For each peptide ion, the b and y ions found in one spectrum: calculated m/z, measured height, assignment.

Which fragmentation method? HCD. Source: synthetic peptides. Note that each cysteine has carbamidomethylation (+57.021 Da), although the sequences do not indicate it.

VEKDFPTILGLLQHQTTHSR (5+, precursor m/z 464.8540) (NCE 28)
175.119 = 0.03 = y1+
200.109 = 0.03 = y3++
229.118 = 0.11 = b2+
262.151 = 0.07 = y2+
289.479 = 0.03 = y7+++
357.213 = 0.02 = b3+
358.684 = 0.05 = b6++
365.186 = 0.03 = y6++
369.860 = 0.08 = y9+++
399.210 = 0.09 = y3+
407.555 = 0.08 = y10+++
409.208 = 0.06 = b7++
426.562 = 0.30 = y11+++
433.715 = 0.29 = y7++
464.257 = 0.37 = y12+++
472.240 = 0.05 = b4+
497.744 = 0.14 = y8++
500.258 = 0.06 = y4+
501.951 = 0.03 = y13+++
554.286 = 0.41 = y9++
567.985 = 0.03 = y15+++
601.305 = 0.12 = y5+
610.828 = 0.14 = y10++
619.309 = 0.17 = b5+
639.339 = 1.00 = y11++
641.351 = 0.04 = b17+++
695.881 = 0.48 = y12++
729.364 = 0.11 = y6+
752.423 = 0.04 = y13++
802.947 = 0.02 = y14++
817.409 = 0.09 = b7+
866.423 = 0.10 = y7+
930.493 = 0.04 = b8+
994.481 = 0.02 = y8+

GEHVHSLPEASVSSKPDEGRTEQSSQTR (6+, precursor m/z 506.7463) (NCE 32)
175.119 = 0.06 = y1+
187.071 = 0.01 = b2+
212.103 = 0.01 = b4++
276.167 = 0.05 = y2+
280.632 = 0.01 = b5++
324.130 = 0.03 = b3+
329.495 = 0.01 = b9+++
380.690 = 0.09 = b7++
404.225 = 0.10 = y3+
415.207 = 0.02 = b12+++
423.199 = 0.05 = b4+
429.217 = 0.10 = b8++
491.257 = 0.06 = y4+
493.738 = 0.19 = b9++
497.566 = 0.04 = y13+++
529.257 = 0.11 = b10++
540.264 = 0.08 = y14+++
560.258 = 0.05 = b5+
569.275 = 0.02 = y15+++
572.773 = 0.05 = b11++
575.284 = 0.09 = y10++
578.289 = 0.04 = y5+
586.620 = 0.01 = b17+++
598.286 = 0.29 = y16+++
631.308 = 0.10 = y17+++
639.805 = 0.21 = y11++
647.290 = 0.07 = b6+
660.319 = 0.04 = y18+++
665.823 = 0.01 = b13++
683.998 = 0.02 = y19+++
697.319 = 0.05 = y12++
706.348 = 0.03 = y6+
745.845 = 1.00 = y13++
760.374 = 0.20 = b7+
809.893 = 0.05 = y14++
835.390 = 0.01 = y7+
853.409 = 0.04 = y15++
896.925 = 0.07 = y16++
936.438 = 0.01 = y8+
986.469 = 0.02 = b9+
1057.506 = 0.01 = b10+

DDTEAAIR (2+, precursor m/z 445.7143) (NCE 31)
175.119 = 0.26 = y1+
231.061 = 0.29 = b2+
288.203 = 0.12 = y2+
330.687 = 0.01 = y6++
332.109 = 0.06 = b3+
359.240 = 0.33 = y3+
430.277 = 1.00 = y4+
559.320 = 0.58 = y5+
660.367 = 0.46 = y6+
775.394 = 0.02 = y7+

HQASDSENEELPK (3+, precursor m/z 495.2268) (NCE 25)
147.113 = 0.13 = y1+
212.601 = 0.01 = b4++
244.166 = 0.96 = y2+
266.125 = 0.19 = b2+
270.114 = 0.01 = b5++
313.630 = 0.07 = b6++
337.162 = 0.19 = b3+
357.250 = 0.20 = y3+
365.193 = 0.12 = y6++
378.151 = 0.04 = b7++
424.194 = 0.14 = b4+
429.714 = 0.01 = y7++
435.173 = 0.01 = b8++
473.230 = 0.01 = y8++
486.292 = 0.33 = y4+
499.694 = 0.11 = b9++
539.221 = 0.78 = b5+
564.215 = 0.04 = b10++
615.335 = 0.35 = y5+
626.253 = 0.52 = b6+
729.378 = 1.00 = y6+
755.295 = 0.37 = b7+
858.420 = 0.12 = y7+
869.338 = 0.13 = b8+
945.452 = 0.03 = y8+
998.381 = 0.04 = b9+
1127.424 = 0.10 = b10+

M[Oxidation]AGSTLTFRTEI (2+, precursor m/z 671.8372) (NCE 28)
132.102 = 0.07 = y1+
219.080 = 1.00 = b2+
276.101 = 0.27 = b3+
362.192 = 0.05 = y3+
363.133 = 0.13 = b4+
464.181 = 0.06 = b5+
518.293 = 0.23 = y4+
577.265 = 0.06 = b6+
606.290 = 0.06 = b11++
665.362 = 0.35 = y5+
766.409 = 0.63 = y6+
879.493 = 0.65 = y7+
980.541 = 0.41 = y8+
1067.573 = 0.39 = y9+
1124.595 = 0.86 = y10+
1195.632 = 0.15 = y11+

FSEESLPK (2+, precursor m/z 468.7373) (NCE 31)
147.113 = 0.34 = y1+
235.108 = 0.30 = b2+
244.166 = 0.98 = y2+
357.250 = 0.05 = y3+
395.203 = 0.03 = y7++
444.282 = 0.15 = y4+
573.324 = 0.26 = y5+
702.367 = 0.68 = y6+
789.399 = 1.00 = y7+